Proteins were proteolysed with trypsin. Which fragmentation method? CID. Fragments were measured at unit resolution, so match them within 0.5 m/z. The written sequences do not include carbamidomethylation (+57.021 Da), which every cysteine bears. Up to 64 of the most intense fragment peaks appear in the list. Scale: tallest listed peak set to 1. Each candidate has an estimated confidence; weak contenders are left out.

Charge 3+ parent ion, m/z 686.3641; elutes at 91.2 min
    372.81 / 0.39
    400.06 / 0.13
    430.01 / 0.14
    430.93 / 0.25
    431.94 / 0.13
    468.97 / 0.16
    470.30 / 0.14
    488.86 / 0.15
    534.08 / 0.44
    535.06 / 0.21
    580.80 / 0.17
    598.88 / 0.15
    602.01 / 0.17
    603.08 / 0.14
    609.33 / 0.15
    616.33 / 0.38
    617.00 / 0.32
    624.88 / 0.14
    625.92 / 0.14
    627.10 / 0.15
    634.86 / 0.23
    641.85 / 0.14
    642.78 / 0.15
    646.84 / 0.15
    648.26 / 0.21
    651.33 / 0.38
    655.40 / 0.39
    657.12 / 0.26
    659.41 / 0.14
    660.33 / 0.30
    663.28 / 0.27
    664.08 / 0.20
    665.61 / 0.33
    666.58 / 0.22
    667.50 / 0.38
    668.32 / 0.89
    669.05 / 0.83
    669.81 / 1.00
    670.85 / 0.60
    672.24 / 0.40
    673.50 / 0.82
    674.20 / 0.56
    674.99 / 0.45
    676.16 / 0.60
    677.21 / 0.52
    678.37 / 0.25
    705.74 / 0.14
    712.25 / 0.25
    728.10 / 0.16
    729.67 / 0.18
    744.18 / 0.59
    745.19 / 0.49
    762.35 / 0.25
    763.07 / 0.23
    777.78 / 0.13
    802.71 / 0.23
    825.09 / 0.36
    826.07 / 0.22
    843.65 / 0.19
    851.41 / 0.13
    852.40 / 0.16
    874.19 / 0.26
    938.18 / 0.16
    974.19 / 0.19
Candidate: ISLGDILLMDGGQPLPFDR [strong, 90%]
Modifications: none
Mass error: +2.0 ppm
Matched intensity: 18%
Backbone bonds with an ion: 6 of 18
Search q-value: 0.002
Order taken from the database: I1-I6, M9-Q13, P16-R19
Ion assignments: y(4) = 534.08, y(4) 13C = 535.06, y(11)(2+) = 617.00, b(13)(2+) = 657.12, y(12)(2+) = 673.50, b(14)(2+) = 705.74, b(7) = 712.25, y(13)(2+) = 729.67, y(6) = 744.18, b(15)(2+) = 762.35